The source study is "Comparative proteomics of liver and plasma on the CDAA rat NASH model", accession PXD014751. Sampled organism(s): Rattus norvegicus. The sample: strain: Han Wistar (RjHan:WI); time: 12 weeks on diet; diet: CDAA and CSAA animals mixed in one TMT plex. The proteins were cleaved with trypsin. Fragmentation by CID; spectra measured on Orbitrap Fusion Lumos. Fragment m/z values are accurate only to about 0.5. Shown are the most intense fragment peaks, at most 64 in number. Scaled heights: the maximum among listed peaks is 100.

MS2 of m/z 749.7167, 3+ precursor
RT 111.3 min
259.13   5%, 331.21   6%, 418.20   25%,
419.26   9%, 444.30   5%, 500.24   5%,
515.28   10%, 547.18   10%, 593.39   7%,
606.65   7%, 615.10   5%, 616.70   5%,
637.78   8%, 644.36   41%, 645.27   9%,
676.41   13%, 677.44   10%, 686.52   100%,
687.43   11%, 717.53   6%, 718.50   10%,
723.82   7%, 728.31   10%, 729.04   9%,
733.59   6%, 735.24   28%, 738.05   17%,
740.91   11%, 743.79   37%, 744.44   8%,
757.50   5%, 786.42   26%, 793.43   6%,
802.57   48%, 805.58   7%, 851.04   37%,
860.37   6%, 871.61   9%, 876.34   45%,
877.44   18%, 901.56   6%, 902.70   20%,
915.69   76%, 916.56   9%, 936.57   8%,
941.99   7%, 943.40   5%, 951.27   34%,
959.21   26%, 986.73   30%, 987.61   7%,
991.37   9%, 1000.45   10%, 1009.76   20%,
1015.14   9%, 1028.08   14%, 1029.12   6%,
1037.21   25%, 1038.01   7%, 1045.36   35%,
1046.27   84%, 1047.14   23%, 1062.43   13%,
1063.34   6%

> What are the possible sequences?
(tmt)-TLAEINASRADAEEEAATR
Match confidence: 99%

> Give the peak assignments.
{"259.13": "y2-NH3", "331.21": "b1", "418.20": "y4", "419.26": "y4+i", "444.30": "b2", "515.28": "b3", "547.18": "y5", "593.39": "b9^2", "644.36": "b4", "645.27": "b4+i", "676.41": "y6", "686.52": "b11^2", "743.79": "parent-H2O^3", "757.50": "b5", "786.42": "b13^2", "793.43": "y15-H2O^2", "802.57": "y15^2", "851.04": "b14^2", "871.61": "b6", "876.34": "y8", "877.44": "y8+i", "902.70": "y17^2", "915.69": "b15^2", "941.99": "b16-H2O^2", "951.27": "b16^2", "959.21": "y18^2", "986.73": "b17^2", "991.37": "y9", "1028.08": "b18-H2O^2", "1037.21": "b18^2", "1062.43": "y10", "1063.34": "y10+i"}

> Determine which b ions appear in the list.
b1, b2, b3, b4, b5, b6, b9, b11, b13, b14, b15, b16, b17 and b18.

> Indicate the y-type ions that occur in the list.
y4, y5, y6, y8, y9, y10, y15, y17 and y18.